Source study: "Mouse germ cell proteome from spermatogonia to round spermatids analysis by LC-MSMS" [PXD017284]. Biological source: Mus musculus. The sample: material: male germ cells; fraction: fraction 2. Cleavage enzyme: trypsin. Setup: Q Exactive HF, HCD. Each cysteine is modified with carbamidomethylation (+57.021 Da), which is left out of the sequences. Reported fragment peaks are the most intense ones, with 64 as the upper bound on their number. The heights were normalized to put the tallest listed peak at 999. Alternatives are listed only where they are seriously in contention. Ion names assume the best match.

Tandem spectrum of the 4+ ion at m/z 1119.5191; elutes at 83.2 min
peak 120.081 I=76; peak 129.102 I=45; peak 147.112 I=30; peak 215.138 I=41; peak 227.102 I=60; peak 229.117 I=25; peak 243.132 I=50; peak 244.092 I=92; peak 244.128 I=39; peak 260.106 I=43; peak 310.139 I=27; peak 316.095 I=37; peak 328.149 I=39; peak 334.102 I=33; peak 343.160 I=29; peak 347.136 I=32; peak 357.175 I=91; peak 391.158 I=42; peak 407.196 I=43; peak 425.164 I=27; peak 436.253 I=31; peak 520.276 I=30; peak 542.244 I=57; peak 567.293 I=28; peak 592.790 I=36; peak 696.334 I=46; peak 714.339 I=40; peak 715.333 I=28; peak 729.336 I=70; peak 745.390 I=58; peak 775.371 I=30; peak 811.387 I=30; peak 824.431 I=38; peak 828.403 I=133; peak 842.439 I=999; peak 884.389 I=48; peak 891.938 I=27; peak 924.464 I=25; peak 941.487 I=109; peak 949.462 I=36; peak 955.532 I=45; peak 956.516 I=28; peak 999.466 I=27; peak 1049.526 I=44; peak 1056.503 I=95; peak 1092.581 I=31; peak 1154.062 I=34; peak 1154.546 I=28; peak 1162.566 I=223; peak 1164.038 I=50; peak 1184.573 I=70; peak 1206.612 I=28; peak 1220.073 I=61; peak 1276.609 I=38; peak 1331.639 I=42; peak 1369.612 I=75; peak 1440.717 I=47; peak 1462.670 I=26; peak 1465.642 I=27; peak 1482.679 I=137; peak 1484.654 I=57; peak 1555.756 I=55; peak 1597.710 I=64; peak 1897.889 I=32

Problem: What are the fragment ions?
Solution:
y1	147.11
y3	407.20
y4	520.28
y6	745.39
y7	842.44
y8	955.53
y9	1092.58
y10	1206.61
y12	1440.72
y13	1555.76
y15²⁺	891.94
y16	1897.89
y16²⁺	949.46
y18²⁺	1049.53
y20²⁺	1162.57
y20³⁺	775.37
y21²⁺	1220.07
y22²⁺	1276.61
b2	243.13
b6	729.34
b7	828.40
b8	941.49
b9	1056.50
b10	1184.57
b10²⁺	592.79
b11	1331.64
b12	1462.67
y1-H2O	129.10
y7-H2O	824.43
y20-NH3²⁺	1154.06
b7-NH3	811.39
b8-NH3	924.46
a2	215.14
int(PE)	227.10
int(EV)	229.12
int(NE)	244.09
int(DK)	244.13
int(MQ)	260.11
int(PET-H2O)	310.14
int(MDS-H2O)	316.10
int(PET)	328.15
int(MDS)	334.10
int(NEV)	343.16
int(SMQ)	347.14
int(LDQ)	357.18
int(DQF)	391.16
int(IPPQ)	436.25
int(PETVD)	542.24
int(PPQLM)	567.29
int(PPQLME)	696.33
Imm-F	120.08

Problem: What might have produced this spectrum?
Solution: IEDKNEVLDQFMDSMQLDPETVDNLDAYNHIPPQLMEK
Chance of being right: 99%

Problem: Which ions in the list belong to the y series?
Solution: y1, y3, y4, y6, y7, y8, y9, y10, y12, y13, y15, y16, y18, y20, y21 and y22.